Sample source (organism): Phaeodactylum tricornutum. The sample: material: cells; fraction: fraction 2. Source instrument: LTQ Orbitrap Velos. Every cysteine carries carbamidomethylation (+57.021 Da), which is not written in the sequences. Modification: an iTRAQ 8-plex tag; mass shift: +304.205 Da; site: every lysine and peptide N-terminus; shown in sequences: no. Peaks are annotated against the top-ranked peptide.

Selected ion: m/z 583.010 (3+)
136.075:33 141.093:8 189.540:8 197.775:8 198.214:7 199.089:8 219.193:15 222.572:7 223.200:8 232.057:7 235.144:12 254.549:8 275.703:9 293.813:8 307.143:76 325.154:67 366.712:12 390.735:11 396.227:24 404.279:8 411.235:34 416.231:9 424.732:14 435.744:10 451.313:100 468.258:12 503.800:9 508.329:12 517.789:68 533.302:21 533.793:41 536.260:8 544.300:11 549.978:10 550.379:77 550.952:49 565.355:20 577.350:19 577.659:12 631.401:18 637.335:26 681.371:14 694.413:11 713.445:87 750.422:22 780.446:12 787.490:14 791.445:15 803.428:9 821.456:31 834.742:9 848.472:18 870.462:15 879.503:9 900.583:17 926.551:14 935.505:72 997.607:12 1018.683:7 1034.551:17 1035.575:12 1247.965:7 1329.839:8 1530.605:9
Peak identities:
ion	m/z
y_1	451.313
y_2	550.379
y_3	713.445
y_5	926.551
y_6	997.607
b_4	637.335
b_5	750.422
b_6	821.456
b_7	935.505
b_8	1034.551
Y immonium	136.075
First choice: GTSSIANVYVK
How sure: 0.99
Modifications: only the fixed ones
Calculated mass: 1746.0137 Da
Cleavages seen: 7 of 10
Precursor neutral mass: 1746.008 Da